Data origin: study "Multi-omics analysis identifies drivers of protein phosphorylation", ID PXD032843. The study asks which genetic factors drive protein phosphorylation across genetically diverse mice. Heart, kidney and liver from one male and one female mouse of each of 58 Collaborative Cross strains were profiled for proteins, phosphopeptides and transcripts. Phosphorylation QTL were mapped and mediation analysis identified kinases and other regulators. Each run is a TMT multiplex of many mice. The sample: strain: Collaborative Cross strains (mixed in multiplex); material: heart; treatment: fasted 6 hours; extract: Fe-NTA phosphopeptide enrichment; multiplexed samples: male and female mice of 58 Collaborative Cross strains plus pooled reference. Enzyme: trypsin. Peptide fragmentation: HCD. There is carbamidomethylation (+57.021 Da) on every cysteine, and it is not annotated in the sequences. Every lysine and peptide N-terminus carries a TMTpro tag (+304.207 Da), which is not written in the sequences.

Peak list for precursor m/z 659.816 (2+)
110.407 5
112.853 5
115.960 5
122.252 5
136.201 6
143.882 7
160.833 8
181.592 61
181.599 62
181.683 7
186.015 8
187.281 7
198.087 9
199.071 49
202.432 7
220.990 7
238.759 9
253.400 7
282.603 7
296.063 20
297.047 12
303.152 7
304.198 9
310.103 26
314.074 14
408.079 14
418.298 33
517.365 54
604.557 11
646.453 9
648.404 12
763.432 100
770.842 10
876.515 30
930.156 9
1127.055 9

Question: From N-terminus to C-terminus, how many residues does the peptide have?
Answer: 8 residues.

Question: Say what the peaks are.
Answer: 186.02 y1; 296.06 y2-H2O; 297.05 y2-NH3; 314.07 y2; 418.30 b1; 517.37 b2; 648.40 b3; 763.43 b4; 876.52 b5

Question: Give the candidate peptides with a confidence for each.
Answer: LVMDLEQS[Phospho] (0.99)